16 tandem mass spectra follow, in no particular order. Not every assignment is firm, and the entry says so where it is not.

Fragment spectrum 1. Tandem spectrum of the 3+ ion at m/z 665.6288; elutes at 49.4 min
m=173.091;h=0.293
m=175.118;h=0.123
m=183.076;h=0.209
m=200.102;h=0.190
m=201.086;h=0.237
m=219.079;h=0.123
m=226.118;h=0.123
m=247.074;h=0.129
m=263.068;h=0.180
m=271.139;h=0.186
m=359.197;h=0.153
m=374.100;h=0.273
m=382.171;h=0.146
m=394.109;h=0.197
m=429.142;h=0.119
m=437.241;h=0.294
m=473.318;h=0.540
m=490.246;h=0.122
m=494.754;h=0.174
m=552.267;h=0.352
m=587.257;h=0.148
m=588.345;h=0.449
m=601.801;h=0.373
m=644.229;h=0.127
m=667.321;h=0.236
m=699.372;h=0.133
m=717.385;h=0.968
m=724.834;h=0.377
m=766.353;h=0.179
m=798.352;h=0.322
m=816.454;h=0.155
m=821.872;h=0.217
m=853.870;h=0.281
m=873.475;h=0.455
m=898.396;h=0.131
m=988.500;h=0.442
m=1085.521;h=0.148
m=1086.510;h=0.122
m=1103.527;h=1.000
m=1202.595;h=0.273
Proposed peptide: EAAQM[Oxidation]DMVN[Deamidated]DGVEDLRGK [0.99]
Explained peaks: [(1103.53, "y10"), (717.39, "y6"), (473.32, "y4"), (873.48, "y8"), (588.35, "y5"), (988.50, "y9"), (724.83, "y13++"), (601.80, "y11++"), (552.27, "y10++"), (798.35, "y14++"), (437.24, "y8++"), (173.09, "a2"), (853.87, "y15-NH3++"), (1202.60, "y11"), (201.09, "b2"), (667.32, "y12++"), (183.08, "b2-H2O"), (394.11, "internal M[Oxidation]DM"), (200.10, "internal AQ"), (271.14, "internal AAQ"), (263.07, "internal M[Oxidation]D"), (766.35, "y14-CH4SO++"), (494.75, "y9++"), (816.45, "y7"), (359.20, "y6++"), (1085.52, "y10-H2O"), (382.17, "b4-H2O"), (699.37, "y6-H2O"), (247.07, "internal DM"), (644.23, "b6-H2O"), (219.08, "internal DM-CO"), (1086.51, "y10-NH3")]

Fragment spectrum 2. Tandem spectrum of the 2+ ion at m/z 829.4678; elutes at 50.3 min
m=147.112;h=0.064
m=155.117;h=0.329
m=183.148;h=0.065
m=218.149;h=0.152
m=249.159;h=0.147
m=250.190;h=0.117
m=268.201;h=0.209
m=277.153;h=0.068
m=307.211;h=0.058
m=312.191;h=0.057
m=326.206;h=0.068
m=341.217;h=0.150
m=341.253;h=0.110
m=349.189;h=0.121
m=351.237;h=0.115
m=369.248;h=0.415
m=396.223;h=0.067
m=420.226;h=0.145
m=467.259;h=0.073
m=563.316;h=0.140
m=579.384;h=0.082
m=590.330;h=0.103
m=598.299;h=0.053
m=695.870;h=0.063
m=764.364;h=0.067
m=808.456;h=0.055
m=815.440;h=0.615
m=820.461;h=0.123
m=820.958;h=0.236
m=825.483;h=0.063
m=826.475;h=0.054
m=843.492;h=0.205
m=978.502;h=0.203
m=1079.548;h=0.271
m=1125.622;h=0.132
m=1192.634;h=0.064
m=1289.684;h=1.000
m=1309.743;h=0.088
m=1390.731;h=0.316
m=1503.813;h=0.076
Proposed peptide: [Delta:H(2)C(2)]-KLTPITYPQGLAMAK [0.90]
Explained peaks: [(1289.68, "y12"), (815.44, "y8"), (369.25, "b3"), (155.12, "b1"), (1390.73, "y13"), (1079.55, "y10"), (820.96, "precursor-NH3++"), (268.20, "b2"), (843.49, "b7"), (978.50, "y9"), (218.15, "y2"), (420.23, "y4"), (563.32, "b10++"), (1125.62, "b10"), (820.46, "precursor-H2O++"), (349.19, "y3"), (250.19, "b2-H2O"), (351.24, "b3-H2O"), (341.25, "a3"), (590.33, "y6"), (1309.74, "b12"), (579.38, "b5"), (1503.81, "y14"), (467.26, "internal PQGLA"), (396.22, "internal PQGL"), (147.11, "y1"), (1192.63, "y11"), (825.48, "b7-H2O"), (695.87, "y13++"), (312.19, "internal LTP"), (598.30, "internal PQGLAM")]

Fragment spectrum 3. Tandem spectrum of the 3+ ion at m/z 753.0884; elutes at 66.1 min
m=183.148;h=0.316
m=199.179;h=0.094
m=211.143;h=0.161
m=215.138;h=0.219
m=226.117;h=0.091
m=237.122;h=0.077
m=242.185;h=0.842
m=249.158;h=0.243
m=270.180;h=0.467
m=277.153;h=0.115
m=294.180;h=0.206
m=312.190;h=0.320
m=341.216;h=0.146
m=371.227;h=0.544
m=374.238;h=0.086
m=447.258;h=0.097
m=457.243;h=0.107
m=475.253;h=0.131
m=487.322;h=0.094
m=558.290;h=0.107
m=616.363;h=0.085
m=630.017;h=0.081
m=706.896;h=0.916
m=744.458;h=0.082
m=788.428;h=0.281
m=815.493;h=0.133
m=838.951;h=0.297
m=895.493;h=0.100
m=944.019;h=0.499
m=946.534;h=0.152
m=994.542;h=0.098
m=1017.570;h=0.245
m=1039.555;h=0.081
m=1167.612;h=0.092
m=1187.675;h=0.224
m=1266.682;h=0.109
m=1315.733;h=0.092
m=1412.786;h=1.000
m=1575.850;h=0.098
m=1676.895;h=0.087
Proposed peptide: K[Formyl]LTPITYPQGLAMAKEIGAVK [0.85]; alternatively another sequence or form [0.15]
Explained peaks: [(1412.79, "y14"), (706.90, "y14++"), (242.19, "a2"), (371.23, "b3"), (944.02, "y18++"), (270.18, "b2"), (312.19, "internal LTP"), (183.15, "internal PI-CO"), (838.95, "y16++"), (788.43, "y15++"), (1017.57, "y10"), (1187.68, "y12"), (215.14, "internal LT"), (294.18, "internal LTP-H2O"), (211.14, "internal PI"), (946.53, "y9"), (341.22, "internal IGAV"), (815.49, "y8"), (475.25, "internal PITY"), (895.49, "y17++"), (1575.85, "y15"), (994.54, "y19++"), (487.32, "y5"), (1315.73, "y13"), (226.12, "internal PQ"), (1676.90, "y16"), (374.24, "y4"), (616.36, "y6"), (744.46, "y7")]

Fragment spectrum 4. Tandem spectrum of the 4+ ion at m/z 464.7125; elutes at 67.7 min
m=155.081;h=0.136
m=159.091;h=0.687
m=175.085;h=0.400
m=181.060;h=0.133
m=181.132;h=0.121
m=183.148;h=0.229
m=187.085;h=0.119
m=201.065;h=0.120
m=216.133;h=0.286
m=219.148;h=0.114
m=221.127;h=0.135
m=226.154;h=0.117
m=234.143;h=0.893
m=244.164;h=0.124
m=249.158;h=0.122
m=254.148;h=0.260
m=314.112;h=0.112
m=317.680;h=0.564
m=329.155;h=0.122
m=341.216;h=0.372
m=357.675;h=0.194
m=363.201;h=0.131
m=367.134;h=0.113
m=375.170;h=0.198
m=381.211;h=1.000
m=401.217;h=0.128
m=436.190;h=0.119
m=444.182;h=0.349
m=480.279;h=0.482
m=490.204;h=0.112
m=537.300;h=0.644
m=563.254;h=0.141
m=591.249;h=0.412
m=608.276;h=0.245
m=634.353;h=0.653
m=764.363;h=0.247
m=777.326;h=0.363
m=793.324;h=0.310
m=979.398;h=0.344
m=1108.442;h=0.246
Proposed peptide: DGDRFWW[Oxidation]ENPGVFSK [0.55]; alternatively DGDRFW[Oxidation]WENPGVFSK [0.20]; alternatively another sequence or form [0.25]
The peaks do not settle the modification site.
Explained peaks under the best match: [(381.21, "y3"), (234.14, "y2"), (159.09, "immonium W"), (634.35, "y6"), (537.30, "y5"), (317.68, "y6++"), (480.28, "y4"), (591.25, "b5"), (777.33, "b6"), (444.18, "b4"), (979.40, "b7"), (216.13, "y2-H2O"), (254.15, "internal PGV"), (1108.44, "b8"), (563.25, "a5"), (155.08, "internal PG"), (363.20, "y3-H2O"), (401.22, "internal PGVF"), (329.16, "internal GDR"), (490.20, "b7++")]

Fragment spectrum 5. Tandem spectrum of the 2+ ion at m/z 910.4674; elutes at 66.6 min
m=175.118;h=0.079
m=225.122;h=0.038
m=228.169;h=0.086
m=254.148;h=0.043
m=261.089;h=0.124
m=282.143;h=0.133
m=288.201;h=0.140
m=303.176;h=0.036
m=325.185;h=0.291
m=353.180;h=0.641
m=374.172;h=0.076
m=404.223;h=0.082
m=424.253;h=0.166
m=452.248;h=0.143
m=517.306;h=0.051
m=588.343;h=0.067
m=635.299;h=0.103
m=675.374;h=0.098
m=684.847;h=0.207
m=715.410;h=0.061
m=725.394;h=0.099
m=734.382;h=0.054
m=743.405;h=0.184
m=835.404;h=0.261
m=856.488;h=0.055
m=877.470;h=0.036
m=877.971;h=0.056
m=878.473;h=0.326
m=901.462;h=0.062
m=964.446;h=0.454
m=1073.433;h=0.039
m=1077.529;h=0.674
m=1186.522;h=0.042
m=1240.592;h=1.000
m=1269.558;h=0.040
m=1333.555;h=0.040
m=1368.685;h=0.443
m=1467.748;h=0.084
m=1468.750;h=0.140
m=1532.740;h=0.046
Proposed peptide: [Glu->pyro-Glu]-EIGAVKYLEC[Carbamidomethyl]SALTQR [0.75]; alternatively another sequence or form [0.25]
Explained peaks: [(1240.59, "y10"), (1077.53, "y9"), (353.18, "b4"), (964.45, "y8"), (1368.69, "y11"), (325.19, "a4"), (835.40, "y7"), (684.85, "y11++"), (743.41, "b7"), (424.25, "a5"), (452.25, "b5"), (1468.75, "y12 iso1"), (282.14, "b3"), (725.39, "b7-H2O"), (675.37, "y6"), (228.17, "internal VK"), (1467.75, "y12"), (404.22, "y3"), (175.12, "y1"), (588.34, "y5"), (901.46, "precursor-H2O++"), (715.41, "a7"), (856.49, "b8"), (734.38, "y12++"), (517.31, "y4"), (254.15, "a3"), (225.12, "b2"), (303.18, "y2")]

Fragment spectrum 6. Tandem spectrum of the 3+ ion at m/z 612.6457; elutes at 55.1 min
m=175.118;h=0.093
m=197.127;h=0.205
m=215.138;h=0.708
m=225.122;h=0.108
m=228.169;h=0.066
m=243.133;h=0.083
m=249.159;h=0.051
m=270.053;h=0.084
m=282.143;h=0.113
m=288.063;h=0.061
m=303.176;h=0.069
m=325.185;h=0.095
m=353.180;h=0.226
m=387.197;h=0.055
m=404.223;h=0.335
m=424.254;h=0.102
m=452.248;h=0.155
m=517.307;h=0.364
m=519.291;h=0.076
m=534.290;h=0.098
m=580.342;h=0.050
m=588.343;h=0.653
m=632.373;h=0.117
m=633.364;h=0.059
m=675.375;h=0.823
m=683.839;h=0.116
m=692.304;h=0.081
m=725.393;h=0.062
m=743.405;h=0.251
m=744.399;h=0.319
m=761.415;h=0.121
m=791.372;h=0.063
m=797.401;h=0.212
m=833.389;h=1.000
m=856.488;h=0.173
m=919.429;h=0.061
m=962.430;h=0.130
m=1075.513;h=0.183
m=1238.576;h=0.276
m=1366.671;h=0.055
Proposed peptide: EIGS[Dehydrated]VKYLEC[Carbamidomethyl]SALTQR [0.55]; alternatively EIGSVKYLE[Dehydrated]C[Carbamidomethyl]SALTQR [0.30]; alternatively another sequence or form [0.15]
The peaks do not settle the modification site.
Explained peaks under the best match: [(675.38, "y6"), (215.14, "a2"), (588.34, "y5"), (517.31, "y4"), (404.22, "y3"), (797.40, "y14++"), (282.14, "b3-H2O"), (225.12, "b2-H2O"), (534.29, "internal KYLE"), (175.12, "y1"), (243.13, "b2"), (303.18, "y2"), (228.17, "internal VK"), (387.20, "y3-NH3")]

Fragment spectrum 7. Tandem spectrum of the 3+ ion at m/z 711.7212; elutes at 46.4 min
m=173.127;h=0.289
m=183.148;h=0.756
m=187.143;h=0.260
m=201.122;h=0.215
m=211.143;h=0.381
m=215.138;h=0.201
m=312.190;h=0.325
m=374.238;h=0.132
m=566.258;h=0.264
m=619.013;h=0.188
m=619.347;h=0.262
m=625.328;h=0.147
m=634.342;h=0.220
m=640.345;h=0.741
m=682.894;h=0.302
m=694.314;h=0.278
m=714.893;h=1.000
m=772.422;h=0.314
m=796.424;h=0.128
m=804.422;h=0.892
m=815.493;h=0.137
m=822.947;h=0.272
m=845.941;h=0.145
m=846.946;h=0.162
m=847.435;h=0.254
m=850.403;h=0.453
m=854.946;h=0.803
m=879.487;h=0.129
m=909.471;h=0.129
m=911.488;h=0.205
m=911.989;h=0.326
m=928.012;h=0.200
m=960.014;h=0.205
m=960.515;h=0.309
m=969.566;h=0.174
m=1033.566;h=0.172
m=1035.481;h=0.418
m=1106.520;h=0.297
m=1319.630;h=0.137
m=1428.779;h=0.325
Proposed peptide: not identified

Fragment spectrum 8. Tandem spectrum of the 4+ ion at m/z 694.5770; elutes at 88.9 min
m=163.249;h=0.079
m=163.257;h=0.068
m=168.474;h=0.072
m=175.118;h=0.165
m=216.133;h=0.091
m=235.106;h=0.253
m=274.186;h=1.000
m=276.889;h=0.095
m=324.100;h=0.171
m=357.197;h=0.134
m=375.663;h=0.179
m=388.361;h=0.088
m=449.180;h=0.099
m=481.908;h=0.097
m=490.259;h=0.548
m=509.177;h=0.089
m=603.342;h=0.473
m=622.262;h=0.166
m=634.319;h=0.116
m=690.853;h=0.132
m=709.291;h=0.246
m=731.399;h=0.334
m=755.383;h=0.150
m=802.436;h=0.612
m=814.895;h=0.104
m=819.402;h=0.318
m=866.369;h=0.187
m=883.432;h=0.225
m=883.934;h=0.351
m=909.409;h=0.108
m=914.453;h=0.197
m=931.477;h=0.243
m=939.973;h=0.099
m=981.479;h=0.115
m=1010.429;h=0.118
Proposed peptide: unidentified

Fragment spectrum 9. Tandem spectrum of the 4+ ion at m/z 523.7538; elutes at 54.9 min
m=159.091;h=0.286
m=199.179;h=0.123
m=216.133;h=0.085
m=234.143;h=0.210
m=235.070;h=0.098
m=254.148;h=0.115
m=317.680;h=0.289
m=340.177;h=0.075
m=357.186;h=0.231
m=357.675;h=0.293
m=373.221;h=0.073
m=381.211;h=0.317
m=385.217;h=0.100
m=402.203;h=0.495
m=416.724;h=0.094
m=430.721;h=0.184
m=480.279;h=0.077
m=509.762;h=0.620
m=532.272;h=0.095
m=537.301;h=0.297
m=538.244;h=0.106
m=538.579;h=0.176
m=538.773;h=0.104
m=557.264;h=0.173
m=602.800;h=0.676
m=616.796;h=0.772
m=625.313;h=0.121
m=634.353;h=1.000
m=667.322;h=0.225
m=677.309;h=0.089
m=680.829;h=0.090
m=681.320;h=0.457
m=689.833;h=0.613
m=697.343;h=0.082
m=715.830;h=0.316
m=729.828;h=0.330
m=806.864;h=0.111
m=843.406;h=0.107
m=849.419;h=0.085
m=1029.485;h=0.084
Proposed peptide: LRDGDRFWWEN[Ammonia-loss]PGVFSK [0.75]; alternatively another sequence or form [0.25]
Explained peaks: [(634.35, "y6"), (616.80, "b9++"), (681.32, "b10++"), (729.83, "b11++"), (381.21, "y3"), (537.30, "y5"), (357.68, "y7-NH3++"), (317.68, "y6++"), (159.09, "immonium W"), (357.19, "b6++"), (234.14, "y2"), (430.72, "b7++"), (538.58, "b13+++ iso1"), (557.26, "b5"), (254.15, "internal PGV"), (806.86, "b13++"), (843.41, "b7-NH3"), (538.24, "b13+++"), (385.22, "b3"), (216.13, "y2-H2O"), (1029.49, "b8-NH3"), (480.28, "y4")]

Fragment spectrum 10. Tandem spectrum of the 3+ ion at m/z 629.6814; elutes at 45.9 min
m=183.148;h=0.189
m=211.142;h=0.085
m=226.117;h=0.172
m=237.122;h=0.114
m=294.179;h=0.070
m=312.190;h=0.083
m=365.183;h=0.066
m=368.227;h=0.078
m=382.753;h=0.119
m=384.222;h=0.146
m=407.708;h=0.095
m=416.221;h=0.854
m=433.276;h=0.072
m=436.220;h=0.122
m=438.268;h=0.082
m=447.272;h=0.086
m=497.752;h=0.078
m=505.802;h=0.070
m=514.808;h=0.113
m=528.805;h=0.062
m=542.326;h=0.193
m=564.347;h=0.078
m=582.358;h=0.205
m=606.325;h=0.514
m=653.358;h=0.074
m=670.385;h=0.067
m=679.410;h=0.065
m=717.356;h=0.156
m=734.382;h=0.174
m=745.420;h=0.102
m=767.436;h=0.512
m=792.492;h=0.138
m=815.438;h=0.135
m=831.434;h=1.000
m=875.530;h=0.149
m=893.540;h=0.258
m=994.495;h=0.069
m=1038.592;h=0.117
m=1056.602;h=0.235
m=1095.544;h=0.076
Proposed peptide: [Glu->pyro-Glu]-EKKLTPITYPQGLAM[Oxidation]AK [0.55]; alternatively another sequence or form [0.45]
Explained peaks: [(831.43, "y8"), (416.22, "y8++"), (606.33, "y6"), (767.44, "y8-CH4SO"), (893.54, "b8"), (1056.60, "b9"), (582.36, "b5"), (542.33, "y6-CH4SO"), (183.15, "internal PI-CO"), (734.38, "y7"), (226.12, "internal PQ"), (717.36, "y7-NH3"), (875.53, "b8-H2O"), (384.22, "y8-CH4SO++"), (792.49, "b7"), (436.22, "y4"), (1038.59, "b9-H2O"), (407.71, "y8-NH3++"), (447.27, "b8++"), (211.14, "internal PI"), (312.19, "internal LTP"), (438.27, "b8-H2O++"), (564.35, "b5-H2O"), (497.75, "y9++"), (368.23, "b3"), (1095.54, "y10"), (294.18, "internal LTP-H2O"), (994.50, "y9"), (670.39, "y7-CH4SO"), (365.18, "y3"), (679.41, "b6"), (528.81, "b9++")]

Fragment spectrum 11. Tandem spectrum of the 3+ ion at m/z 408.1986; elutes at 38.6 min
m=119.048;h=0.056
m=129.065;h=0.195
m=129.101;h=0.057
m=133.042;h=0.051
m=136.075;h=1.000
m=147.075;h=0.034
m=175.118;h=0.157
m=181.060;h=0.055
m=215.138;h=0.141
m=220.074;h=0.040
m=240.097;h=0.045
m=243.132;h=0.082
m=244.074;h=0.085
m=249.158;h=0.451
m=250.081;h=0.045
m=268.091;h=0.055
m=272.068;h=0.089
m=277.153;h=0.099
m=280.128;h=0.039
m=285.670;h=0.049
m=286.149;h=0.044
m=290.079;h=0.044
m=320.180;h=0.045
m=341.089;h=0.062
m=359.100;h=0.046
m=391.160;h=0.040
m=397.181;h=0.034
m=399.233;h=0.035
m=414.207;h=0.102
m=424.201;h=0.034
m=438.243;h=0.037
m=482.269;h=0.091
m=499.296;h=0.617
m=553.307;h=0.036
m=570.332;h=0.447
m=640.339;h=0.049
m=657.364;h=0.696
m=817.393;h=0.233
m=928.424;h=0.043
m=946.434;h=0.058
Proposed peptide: YLEC[Carbamidomethyl]SALT[Dehydrated]QR [0.85]; alternatively another sequence or form [0.15]
Explained peaks: [(136.08, "immonium Y"), (657.36, "y6"), (499.30, "y4"), (249.16, "a2"), (570.33, "y5"), (817.39, "y7"), (175.12, "y1"), (215.14, "internal LE-CO"), (277.15, "b2"), (482.27, "y4-NH3"), (272.07, "internal EC[Carbamidomethyl]-H2O"), (243.13, "internal LE"), (946.43, "y8"), (133.04, "immonium C(cam)"), (285.67, "y5++"), (640.34, "y6-NH3"), (320.18, "y6-H2O++"), (290.08, "internal EC[Carbamidomethyl]"), (286.15, "y2-NH3"), (928.42, "y8-H2O"), (553.31, "y5-NH3")]

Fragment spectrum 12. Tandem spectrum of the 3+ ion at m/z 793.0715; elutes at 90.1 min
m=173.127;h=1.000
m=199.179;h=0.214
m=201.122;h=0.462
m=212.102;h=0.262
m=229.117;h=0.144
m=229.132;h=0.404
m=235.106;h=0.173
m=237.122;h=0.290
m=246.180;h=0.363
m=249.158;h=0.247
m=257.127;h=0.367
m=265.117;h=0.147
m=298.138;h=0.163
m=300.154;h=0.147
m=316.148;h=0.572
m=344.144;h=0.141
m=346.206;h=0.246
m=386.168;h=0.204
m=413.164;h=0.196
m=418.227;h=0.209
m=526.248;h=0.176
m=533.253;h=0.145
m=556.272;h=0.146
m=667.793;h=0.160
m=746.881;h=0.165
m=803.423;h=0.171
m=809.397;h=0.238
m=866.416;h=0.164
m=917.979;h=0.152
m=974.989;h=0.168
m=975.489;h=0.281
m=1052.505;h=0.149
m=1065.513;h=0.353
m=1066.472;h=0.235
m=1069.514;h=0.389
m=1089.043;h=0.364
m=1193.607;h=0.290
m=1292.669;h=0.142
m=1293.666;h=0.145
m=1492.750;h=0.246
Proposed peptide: SLDLDS[Formyl]IIAEVKAQYEDIAQK [0.85]; alternatively another sequence or form [0.15]
Explained peaks: [(173.13, "a2"), (316.15, "b3"), (201.12, "b2"), (1089.04, "y19++"), (1065.51, "y9"), (1193.61, "y10"), (975.49, "y17++ iso1"), (1492.75, "y13"), (346.21, "y3"), (526.25, "b5-H2O"), (803.42, "y14++"), (974.99, "y17++"), (746.88, "y13++"), (866.42, "y7"), (298.14, "b3-H2O"), (300.15, "internal AEV"), (1293.67, "y11 iso1"), (229.12, "internal LD"), (1292.67, "y11"), (344.14, "internal DLD")]

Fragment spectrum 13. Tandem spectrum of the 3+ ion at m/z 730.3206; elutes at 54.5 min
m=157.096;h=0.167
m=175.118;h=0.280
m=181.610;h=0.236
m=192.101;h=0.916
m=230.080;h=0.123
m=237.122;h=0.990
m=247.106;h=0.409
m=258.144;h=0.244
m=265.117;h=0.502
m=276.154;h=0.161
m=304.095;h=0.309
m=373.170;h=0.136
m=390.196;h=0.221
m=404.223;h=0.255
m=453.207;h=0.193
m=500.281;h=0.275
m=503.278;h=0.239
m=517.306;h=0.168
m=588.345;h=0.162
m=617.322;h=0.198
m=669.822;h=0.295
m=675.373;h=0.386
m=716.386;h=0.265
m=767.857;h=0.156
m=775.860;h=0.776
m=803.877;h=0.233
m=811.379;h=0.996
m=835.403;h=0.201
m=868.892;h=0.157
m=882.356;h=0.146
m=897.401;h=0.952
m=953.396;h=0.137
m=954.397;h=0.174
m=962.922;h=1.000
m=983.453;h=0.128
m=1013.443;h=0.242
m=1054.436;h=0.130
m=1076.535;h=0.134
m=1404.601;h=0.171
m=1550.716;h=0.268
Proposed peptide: YTMGDAPDFDRSQW[Oxidation]LNEK [0.70]; alternatively another sequence or form [0.30]
Explained peaks: [(962.92, "y16++"), (811.38, "y13++"), (237.12, "a2"), (897.40, "y15++"), (775.86, "y12++"), (265.12, "b2"), (247.11, "b2-H2O"), (304.10, "internal MGD"), (669.82, "y10++"), (1550.72, "y12"), (258.14, "y2-H2O"), (1013.44, "y17++"), (503.28, "y4"), (390.20, "y3"), (276.15, "y2"), (868.89, "y14++"), (373.17, "y3-NH3"), (1076.54, "y8")]

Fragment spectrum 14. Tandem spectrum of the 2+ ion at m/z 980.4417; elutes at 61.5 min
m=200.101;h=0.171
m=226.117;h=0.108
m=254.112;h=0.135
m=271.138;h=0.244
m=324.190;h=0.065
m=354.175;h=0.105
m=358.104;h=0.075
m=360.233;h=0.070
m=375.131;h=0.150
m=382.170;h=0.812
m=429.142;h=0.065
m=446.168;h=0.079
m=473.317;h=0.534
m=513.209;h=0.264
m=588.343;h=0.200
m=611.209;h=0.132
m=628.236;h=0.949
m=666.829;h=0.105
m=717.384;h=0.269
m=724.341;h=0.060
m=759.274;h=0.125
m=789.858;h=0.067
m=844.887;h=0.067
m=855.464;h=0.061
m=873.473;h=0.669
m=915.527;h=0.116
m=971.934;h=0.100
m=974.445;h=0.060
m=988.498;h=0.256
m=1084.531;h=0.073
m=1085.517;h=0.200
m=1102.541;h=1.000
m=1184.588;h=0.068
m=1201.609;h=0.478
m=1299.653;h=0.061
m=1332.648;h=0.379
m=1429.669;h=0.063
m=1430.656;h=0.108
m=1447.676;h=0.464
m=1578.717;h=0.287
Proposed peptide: [Glu->pyro-Glu]-EAAQMDMVNDGVEDLRGK [0.75]; alternatively another sequence or form [0.25]
Explained peaks: [(1102.54, "y10"), (628.24, "b6"), (382.17, "b4"), (873.47, "y8"), (473.32, "y4"), (1201.61, "y11"), (1447.68, "y13"), (1332.65, "y12"), (1578.72, "y14"), (717.38, "y6"), (513.21, "b5"), (988.50, "y9"), (271.14, "internal AAQ"), (588.34, "y5"), (1085.52, "y10-NH3"), (200.10, "internal AQ"), (375.13, "internal QMD"), (254.11, "b3"), (611.21, "b6-NH3"), (759.27, "b7"), (1430.66, "y13-NH3"), (226.12, "a3"), (666.83, "y12++"), (354.18, "a4"), (971.93, "precursor-NH3++"), (446.17, "internal AQMD"), (1084.53, "y10-H2O"), (360.23, "y3"), (1184.59, "y11-NH3"), (789.86, "y14++"), (844.89, "y15-H2O++"), (1429.67, "y13-H2O"), (855.46, "y8-H2O"), (724.34, "y13++")]

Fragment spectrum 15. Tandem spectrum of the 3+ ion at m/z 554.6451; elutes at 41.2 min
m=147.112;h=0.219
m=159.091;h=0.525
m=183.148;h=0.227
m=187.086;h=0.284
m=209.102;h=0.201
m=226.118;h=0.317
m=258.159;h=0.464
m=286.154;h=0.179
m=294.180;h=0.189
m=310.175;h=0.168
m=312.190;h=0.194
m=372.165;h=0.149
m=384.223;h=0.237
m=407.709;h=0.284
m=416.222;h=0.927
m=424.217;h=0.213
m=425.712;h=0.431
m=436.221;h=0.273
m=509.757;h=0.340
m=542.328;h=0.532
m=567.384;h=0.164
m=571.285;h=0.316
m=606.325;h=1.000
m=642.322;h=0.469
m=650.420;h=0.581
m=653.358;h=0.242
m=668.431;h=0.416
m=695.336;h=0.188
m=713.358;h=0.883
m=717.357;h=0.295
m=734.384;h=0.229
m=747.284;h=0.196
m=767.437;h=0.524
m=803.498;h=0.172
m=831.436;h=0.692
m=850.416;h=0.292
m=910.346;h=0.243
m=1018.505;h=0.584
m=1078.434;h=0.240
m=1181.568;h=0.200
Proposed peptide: K[Methyl]LTPITYPQGLAM[Oxidation]AK [0.85]; alternatively another sequence or form [0.15]
Explained peaks: [(606.33, "y6"), (416.22, "y8++"), (831.44, "y8"), (650.42, "b6-H2O"), (542.33, "y6-CH4SO"), (767.44, "y8-CH4SO"), (668.43, "b6"), (717.36, "y7-NH3"), (407.71, "y8-NH3++"), (436.22, "y4"), (384.22, "y8-CH4SO++"), (734.38, "y7"), (147.11, "y1"), (312.19, "internal LTP"), (294.18, "internal LTP-H2O"), (567.38, "b5")]

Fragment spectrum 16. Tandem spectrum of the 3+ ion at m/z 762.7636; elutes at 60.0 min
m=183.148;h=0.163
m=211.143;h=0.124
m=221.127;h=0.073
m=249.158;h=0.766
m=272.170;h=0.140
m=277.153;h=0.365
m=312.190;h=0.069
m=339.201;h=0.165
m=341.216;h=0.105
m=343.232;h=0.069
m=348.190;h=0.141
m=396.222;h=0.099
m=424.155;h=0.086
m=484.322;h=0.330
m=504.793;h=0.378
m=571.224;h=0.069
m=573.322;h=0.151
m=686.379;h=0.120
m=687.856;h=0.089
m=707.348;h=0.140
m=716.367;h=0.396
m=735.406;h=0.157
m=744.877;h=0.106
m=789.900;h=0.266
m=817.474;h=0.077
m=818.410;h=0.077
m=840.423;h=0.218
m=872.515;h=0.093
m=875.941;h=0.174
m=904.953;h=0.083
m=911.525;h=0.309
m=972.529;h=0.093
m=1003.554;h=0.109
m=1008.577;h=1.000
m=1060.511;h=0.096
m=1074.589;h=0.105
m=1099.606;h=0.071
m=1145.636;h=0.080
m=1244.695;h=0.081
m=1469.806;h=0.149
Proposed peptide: KLTPITYPQGLAMAK[Carbamidomethyl]EIGAVK [0.30]; alternatively another sequence or form [0.70]
Explained peaks: [(735.41, "y14++"), (1469.81, "y14"), (1003.55, "y9"), (1074.59, "y10"), (872.52, "y8"), (972.53, "y18++"), (1244.70, "y12"), (817.47, "b7"), (1099.61, "b10"), (343.23, "b3")]

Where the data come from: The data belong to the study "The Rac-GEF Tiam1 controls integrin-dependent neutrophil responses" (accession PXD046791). Organism: Mus musculus. The study asks how the Rac-GEF Tiam1 controls neutrophil adhesion, migration and effector responses. Proteins binding nucleotide-free GST-Rac1-G15A were pulled down from fMLP-stimulated wild type and Tiam1 knockout mouse neutrophils and identified by mass spectrometry. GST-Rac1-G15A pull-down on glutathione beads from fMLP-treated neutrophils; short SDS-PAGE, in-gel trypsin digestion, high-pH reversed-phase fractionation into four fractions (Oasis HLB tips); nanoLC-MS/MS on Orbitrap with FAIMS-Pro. Conditions of this sample: material: neutrophils; treatment: fMLP; bait GST-Rac1-G15A; extract: GST-Rac1-G15A pull-down, high-pH reversed-phase fractions. Enzyme used for proteolysis: trypsin. The fragmentation method was HCD, and the measurements were made on Orbitrap Fusion Lumos.